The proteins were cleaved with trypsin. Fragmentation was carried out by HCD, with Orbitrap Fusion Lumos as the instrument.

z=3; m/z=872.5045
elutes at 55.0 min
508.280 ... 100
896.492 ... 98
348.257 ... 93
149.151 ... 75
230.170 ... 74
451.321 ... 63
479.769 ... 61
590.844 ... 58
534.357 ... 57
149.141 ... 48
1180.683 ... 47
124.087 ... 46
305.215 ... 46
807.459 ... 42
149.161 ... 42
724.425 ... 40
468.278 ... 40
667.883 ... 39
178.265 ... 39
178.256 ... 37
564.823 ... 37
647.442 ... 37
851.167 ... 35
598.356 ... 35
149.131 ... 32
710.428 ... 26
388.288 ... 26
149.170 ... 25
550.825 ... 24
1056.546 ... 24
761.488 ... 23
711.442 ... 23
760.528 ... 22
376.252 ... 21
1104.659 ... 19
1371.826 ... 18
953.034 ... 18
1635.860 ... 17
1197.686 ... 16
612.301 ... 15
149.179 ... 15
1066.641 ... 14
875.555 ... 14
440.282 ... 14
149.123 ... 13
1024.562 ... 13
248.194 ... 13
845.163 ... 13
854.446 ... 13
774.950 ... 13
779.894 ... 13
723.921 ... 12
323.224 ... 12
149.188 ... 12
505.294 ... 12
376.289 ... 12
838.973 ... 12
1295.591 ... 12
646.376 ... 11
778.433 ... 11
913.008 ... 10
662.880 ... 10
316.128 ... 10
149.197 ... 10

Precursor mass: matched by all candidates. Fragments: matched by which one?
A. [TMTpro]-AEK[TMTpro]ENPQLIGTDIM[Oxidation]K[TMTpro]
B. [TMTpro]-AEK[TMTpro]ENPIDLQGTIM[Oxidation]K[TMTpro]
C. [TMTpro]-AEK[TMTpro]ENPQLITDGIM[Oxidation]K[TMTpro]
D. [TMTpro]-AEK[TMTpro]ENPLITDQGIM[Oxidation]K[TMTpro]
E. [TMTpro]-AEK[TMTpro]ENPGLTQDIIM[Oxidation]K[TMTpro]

E: [TMTpro]-AEK[TMTpro]ENPGLTQDIIM[Oxidation]K[TMTpro].

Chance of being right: 99%
Fragment ions:
* 305.22 = cleaved tag
* 348.26 = a1
* 376.25 = b1
* 451.32 = y1
* 505.29 = b2
* 534.36 = y2-CH4SO
* 590.84 = b5++
* 598.36 = y2
* 612.30 = int PGLTQD
* 647.44 = y3-CH4SO
* 667.88 = b7++
* 711.44 = y3
* 724.43 = b8++
* 760.53 = y4-CH4SO
* 774.95 = b9++
* 838.97 = b10++
* 851.17 = p-CH4SO+++
* 875.56 = y5-CH4SO
* 896.49 = b11++
* 953.03 = b12++
* 1066.64 = b4
* 1104.66 = y7-CH4SO
* 1180.68 = b5
* 1371.83 = y10-CH4SO